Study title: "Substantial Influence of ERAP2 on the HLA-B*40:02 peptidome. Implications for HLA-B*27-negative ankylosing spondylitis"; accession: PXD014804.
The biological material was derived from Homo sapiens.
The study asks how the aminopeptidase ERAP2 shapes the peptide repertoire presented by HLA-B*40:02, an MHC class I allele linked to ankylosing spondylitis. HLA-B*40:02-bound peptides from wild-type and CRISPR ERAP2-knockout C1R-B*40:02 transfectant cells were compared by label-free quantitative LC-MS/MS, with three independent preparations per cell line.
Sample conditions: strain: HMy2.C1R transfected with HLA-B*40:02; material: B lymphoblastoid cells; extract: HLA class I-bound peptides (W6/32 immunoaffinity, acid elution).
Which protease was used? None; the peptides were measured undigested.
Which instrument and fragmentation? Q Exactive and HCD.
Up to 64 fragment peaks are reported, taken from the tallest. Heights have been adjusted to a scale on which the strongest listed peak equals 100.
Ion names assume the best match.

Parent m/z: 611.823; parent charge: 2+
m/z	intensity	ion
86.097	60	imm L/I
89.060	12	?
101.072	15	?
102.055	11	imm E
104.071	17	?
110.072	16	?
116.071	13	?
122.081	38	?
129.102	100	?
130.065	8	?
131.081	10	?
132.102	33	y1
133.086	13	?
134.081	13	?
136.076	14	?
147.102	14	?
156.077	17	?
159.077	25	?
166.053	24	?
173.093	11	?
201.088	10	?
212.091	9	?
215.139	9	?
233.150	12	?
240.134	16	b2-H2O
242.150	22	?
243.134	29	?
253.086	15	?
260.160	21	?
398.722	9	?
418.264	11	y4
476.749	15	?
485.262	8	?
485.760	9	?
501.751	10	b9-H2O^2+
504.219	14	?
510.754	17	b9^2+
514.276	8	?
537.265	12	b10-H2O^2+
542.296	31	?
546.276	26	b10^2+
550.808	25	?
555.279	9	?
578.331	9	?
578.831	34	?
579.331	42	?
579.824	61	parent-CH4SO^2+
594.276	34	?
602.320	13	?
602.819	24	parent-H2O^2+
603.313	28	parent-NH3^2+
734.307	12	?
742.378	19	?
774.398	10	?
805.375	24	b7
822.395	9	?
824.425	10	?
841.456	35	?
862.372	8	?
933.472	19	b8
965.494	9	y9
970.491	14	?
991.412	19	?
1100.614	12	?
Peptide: KEGEM[Oxidation]TLKSAL
P(correct): 98%
Other contenders: none in contention
PTMs: oxidation on M5 | Calculated mass: 1221.6275 Da | Bonds covered: 5 of 10 | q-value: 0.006 | From protein: Proteasome subunit alpha type-4 (PSMA4, P25789) | Taxon: Homo sapiens | Neutral mass: 1221.631 Da